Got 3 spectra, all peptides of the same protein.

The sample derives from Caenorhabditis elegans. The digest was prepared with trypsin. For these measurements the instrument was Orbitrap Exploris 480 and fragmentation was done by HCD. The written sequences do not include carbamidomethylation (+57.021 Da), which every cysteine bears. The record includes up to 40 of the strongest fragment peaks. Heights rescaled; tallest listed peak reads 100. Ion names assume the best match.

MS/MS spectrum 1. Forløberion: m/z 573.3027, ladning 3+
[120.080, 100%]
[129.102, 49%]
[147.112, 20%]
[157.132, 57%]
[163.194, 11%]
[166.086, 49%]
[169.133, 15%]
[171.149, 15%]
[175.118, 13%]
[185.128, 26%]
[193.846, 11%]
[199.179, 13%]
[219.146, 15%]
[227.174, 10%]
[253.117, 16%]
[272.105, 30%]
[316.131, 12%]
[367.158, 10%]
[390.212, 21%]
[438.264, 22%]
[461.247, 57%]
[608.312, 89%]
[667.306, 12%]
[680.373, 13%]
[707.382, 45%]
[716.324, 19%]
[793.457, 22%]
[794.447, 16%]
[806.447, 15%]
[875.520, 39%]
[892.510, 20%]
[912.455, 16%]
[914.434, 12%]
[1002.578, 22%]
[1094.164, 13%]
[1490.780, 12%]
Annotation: 175.118 (y1 +R); 390.212 (y3 +TN); 461.247 (y4 +A); 608.312 (y5 +F); 707.382 (y6 +V); 806.447 (y7 +V); 1002.578 (y9 +PV); 185.128 (b2 +AL); 716.324 (b7); 912.455 (b9 +PV); 157.132 (a2); 316.131 (internal PM[+15.9949]A); 120.080 (imm F)
Candidate sequences: {"ALESPM[+15.9949]APVVVFATNR": 0.99}

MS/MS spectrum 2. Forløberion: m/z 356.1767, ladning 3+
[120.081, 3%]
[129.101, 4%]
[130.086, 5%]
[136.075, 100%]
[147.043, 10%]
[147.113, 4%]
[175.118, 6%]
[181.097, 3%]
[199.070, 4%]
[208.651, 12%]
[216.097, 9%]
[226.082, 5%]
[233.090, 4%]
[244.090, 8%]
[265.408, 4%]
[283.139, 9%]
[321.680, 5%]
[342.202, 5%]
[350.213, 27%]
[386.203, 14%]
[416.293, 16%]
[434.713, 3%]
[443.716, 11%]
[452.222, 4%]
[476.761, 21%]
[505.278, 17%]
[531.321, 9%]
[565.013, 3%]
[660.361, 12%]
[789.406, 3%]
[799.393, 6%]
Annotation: 147.113 (y1 +K); 416.293 (y3 +IR); 208.651 (y3++); 531.321 (y4 +D); 660.361 (y5 +E); 789.406 (y6 +E); 452.222 (y7++ +N); 129.101 (y1-H2O); 130.086 (y1-NH3); 321.680 (y5-H2O++); 386.203 (y6-H2O++); 443.716 (y7-NH3++); 216.097 (internal NE-CO); 226.082 (internal NE-H2O); 244.090 (internal NE); 136.075 (imm Y)
Candidate sequences: {"YNEEDIRK": 0.99}

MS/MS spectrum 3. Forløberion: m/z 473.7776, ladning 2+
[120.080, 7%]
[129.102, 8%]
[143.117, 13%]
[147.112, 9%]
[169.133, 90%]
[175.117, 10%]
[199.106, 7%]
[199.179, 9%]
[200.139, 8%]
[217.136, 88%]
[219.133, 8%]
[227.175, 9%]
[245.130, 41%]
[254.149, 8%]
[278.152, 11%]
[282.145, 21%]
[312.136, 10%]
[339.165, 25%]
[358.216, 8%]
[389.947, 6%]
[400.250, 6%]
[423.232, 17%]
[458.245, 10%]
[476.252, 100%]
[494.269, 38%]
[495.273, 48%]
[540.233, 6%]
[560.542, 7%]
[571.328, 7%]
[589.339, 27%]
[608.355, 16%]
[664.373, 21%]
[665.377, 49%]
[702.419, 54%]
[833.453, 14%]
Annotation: 147.112 (y1 +K); 278.152 (y2 +M); 476.252 (y4 +PT); 589.339 (y5 +I); 702.419 (y6 +I); 833.453 (y7 +M); 245.130 (b2 +LM); 358.216 (b3 +I); 129.102 (y1-H2O); 458.245 (y4-H2O); 571.328 (y5-H2O); 217.136 (a2); 199.106 (internal PT); 199.179 (internal II-CO); 227.175 (internal II)
Candidate sequences: {"LMIIPTMK": 0.99}

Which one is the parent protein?
RuvB-like 1 (ruvb-1, O17607).

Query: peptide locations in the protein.
ALESPMAPVVVFATNR (337-352), LMIIPTMK (376-383), YNEEDIRK (384-391).

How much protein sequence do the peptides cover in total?
Residues covered: 32; residues in the protein: 476; coverage: 7%.